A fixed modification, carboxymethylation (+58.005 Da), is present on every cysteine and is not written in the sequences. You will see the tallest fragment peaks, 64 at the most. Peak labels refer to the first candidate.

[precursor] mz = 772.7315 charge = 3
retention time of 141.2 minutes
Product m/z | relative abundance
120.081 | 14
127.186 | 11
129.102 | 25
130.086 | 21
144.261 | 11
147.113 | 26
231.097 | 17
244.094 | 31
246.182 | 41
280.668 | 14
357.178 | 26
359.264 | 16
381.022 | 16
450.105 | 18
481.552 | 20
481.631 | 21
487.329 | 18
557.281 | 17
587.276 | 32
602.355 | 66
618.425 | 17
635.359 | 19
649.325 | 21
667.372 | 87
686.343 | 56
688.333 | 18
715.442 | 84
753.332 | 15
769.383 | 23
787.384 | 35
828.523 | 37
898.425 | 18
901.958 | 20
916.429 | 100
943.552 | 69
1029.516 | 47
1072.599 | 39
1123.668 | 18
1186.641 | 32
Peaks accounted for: {"y1 +K": 147.113, "y2 +V": 246.182, "y3 +L": 359.264, "y4 +Q": 487.329, "y5 +D": 602.355, "y6 +L": 715.442, "y7 +L": 828.523, "y8 +D": 943.552, "y9 +E": 1072.599, "y10 +N": 1186.641, "b5": 587.276, "b6 +V": 686.343, "b7 +T": 787.384, "b8 +E": 916.429, "b9 +L": 1029.516, "y1-H2O": 129.102, "y1-NH3": 130.086, "b7-H2O": 769.383, "b8-H2O": 898.425, "b10-NH3(2+)": 557.281, "TE internal": 231.097, "NE internal": 244.094, "LDQ internal": 357.178}
Assignment: KDDLDVTELTNEDLLDQLVK (confident)
Modifications: none
Explained intensity: 72%
Protein match: Lamina-associated polypeptide 2, isoform alpha (TMPO, P42166)
Location: 107-126
Organism: Homo sapiens
Observed mass: 2315.173 Da
Order not fixed by the main ion series: K1-D5

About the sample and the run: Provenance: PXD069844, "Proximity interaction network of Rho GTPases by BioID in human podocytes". This one is from Homo sapiens. Enzyme used for proteolysis: trypsin. The instrument was Orbitrap Fusion.